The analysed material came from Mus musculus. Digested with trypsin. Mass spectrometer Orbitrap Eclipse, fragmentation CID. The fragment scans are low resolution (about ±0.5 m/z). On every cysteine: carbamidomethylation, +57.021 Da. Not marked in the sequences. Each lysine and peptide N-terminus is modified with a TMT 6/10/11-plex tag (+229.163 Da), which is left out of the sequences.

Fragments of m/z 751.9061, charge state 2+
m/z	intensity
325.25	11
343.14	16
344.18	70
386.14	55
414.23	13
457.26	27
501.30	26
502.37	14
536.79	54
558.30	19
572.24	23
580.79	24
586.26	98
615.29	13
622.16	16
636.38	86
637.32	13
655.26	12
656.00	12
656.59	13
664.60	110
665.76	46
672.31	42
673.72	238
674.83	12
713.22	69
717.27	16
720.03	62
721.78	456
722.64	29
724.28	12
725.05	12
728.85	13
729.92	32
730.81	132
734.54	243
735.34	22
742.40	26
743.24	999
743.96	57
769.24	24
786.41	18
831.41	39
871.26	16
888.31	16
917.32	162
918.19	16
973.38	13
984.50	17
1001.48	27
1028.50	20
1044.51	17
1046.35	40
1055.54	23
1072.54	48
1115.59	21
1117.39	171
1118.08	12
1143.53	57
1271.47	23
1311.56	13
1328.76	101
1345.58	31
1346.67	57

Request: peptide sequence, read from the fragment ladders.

Precursor: m/z 751.9061; charge: 2+; neutral mass: 1501.798 Da.

Series: y; read from: C-terminus; start: water plus a proton (19.018):
y(n) 672.31: +653.29 = unidentified residues
y(n) 917.32: +245.01 = a gap consistent with M + N
y(n) 1046.35: +129.03 = E
y(n) 1117.39: +71.04 = A
Between the last y ion and the whole peptide (MH+): 385.41 = R with the terminal +229.16

b series, N-terminal residue first, counted from a proton (1.007):
b1 386.14: +385.13 = R with the terminal +229.16
b2 457.26: +71.12 = A
b3 586.26: +129.00 = E
b5 831.41: +245.15 = a gap consistent with M + N
b7 1001.48: +170.07 = a gap consistent with A + V, or G + L/I
b8 1072.54: +71.06 = A
b9 1143.53: +70.99 = A
b10 1271.47: +127.94 = Q
b11 1328.76: +57.29 = G
From the end of the b ladder to the whole peptide (MH+, less water): 156.03 = R

That gives RAE[gap 245.15][gap 170.07]AAQGR; these steps do not settle the rest.

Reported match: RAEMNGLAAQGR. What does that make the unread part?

245.15: MN, 245.083 by calculation
170.07: GL, 170.106 by calculation
Peptide mass: 1501.799 Da (calculated).

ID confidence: 99%
Assigned peaks: b1+ (386.14), b2+ (457.26), b3+ (586.26), b10++ (636.38), b11++ (664.60), y7+ (672.31), parent-H2O++ (743.24), y8-NH3+ (769.24), b5+ (831.41), y9+ (917.32), y9+ iso1 (918.19), b7+ (1001.48), y10-H2O+ (1028.50), y10+ (1046.35), b8-NH3+ (1055.54), b8+ (1072.54), a9+ (1115.59), y11+ (1117.39), b9+ (1143.53), b10+ (1271.47), b11+ (1328.76)